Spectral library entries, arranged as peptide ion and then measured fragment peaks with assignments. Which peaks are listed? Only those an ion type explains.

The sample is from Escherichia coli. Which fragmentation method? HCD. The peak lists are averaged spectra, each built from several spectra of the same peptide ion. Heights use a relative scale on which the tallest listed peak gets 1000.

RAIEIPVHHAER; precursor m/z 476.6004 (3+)
110.072 / 1000 imm(H)
175.119 / 260 y1
209.104 / 71 int HA
256.633 / 183 y4++
275.126 / 48 int HH
325.162 / 247 y5++
341.230 / 41 b3
375.199 / 197 y3
423.225 / 71 y7++
442.278 / 45 a4
470.273 / 368 b4
495.233 / 40 y4-NH3
512.259 / 454 y4
555.363 / 73 a5
583.357 / 388 b5
649.317 / 280 y5
748.387 / 65 y6
751.484 / 257 a7
779.479 / 230 b7
845.438 / 108 y7
888.544 / 40 a8
916.538 / 77 b8
How sure: firm, 99%

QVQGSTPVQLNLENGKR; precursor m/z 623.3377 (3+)
101.072 / 505 a1
169.134 / 848 int PV-CO
175.119 / 459 y1
197.129 / 514 int PV
200.140 / 850 a2
210.124 / 139 b2-H2O
211.108 / 273 b2-NH3
215.139 / 135 int LE-CO
243.134 / 139 int LE
325.187 / 374 int PVQ
339.167 / 399 b3-NH3
396.188 / 141 b4-NH3
474.282 / 417 y4
527.294 / 156 y9-H2O++
527.789 / 204 y9-NH3++
536.299 / 173 y9++
583.283 / 429 b6-H2O
603.325 / 611 y5
625.847 / 180 y11-NH3++
634.359 / 818 y11++
684.884 / 179 y12++
716.405 / 406 y6
756.911 / 231 y14++
779.406 / 230 b8-H2O
812.431 / 268 y7-H2O
813.423 / 223 y7-NH3
830.448 / 1000 y7
907.464 / 198 b9-H2O
926.504 / 157 y8-NH3
943.533 / 835 y8
1071.592 / 698 y9
1170.659 / 146 y10
1267.712 / 431 y11
How sure: firm, 99%

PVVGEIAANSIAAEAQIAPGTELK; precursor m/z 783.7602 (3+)
129.102 / 120 y1-H2O
130.087 / 50 y1-NH3
143.082 / 139 int AA
147.113 / 81 y1
155.082 / 63 int PG
169.133 / 137 a2
173.128 / 61 int SI-CO
197.128 / 192 b2
200.103 / 133 int AQ
201.124 / 56 int SI
226.120 / 54 int APG
242.150 / 113 int QI
256.129 / 51 int PGT
260.197 / 78 y2
296.198 / 79 b3
371.232 / 47 y3-H2O
385.169 / 167 int PGTE
482.262 / 165 b5
498.257 / 102 int PGTEL
547.310 / 64 y5
595.346 / 166 b6
626.357 / 94 y6-H2O
644.362 / 1000 y6
666.383 / 143 b7
697.389 / 97 y7-H2O
715.399 / 633 y7
737.419 / 132 b8
828.487 / 218 y8
851.457 / 118 b9
920.485 / 204 b10-H2O
938.498 / 273 b10
956.543 / 99 y9
1027.577 / 128 y10
1033.572 / 62 b11-H2O
1034.559 / 49 b11-NH3
1122.615 / 61 b12
1156.633 / 70 y11
How sure: firm, 99%

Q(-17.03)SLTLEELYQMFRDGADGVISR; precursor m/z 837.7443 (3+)
175.120 / 156 y1
395.195 / 688 b4-H2O
413.206 / 443 b4
508.280 / 250 b5-H2O
523.273 / 169 y10++
526.288 / 114 b5
531.329 / 362 y5
596.812 / 117 y11++
646.356 / 94 y6
655.331 / 99 b6
662.333 / 181 y12++
726.360 / 188 y13++
774.416 / 139 y8
784.373 / 86 b7
807.894 / 456 y14++
864.435 / 322 y15++
920.454 / 88 y16-NH3++
928.959 / 579 y16++
984.475 / 165 y17-H2O++
993.481 / 1000 y17++
1050.023 / 366 y18++
How sure: firm, 99%

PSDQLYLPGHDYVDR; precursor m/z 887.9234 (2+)
175.118 / 240 y1
300.119 / 183 b3
400.182 / 86 a4
428.177 / 315 b4
513.266 / 155 a5
541.262 / 207 b5
552.278 / 195 y4
676.328 / 111 a6
704.325 / 130 b6
958.437 / 1000 y8
1071.519 / 267 y9
1234.577 / 310 y10
How sure: firm, 99%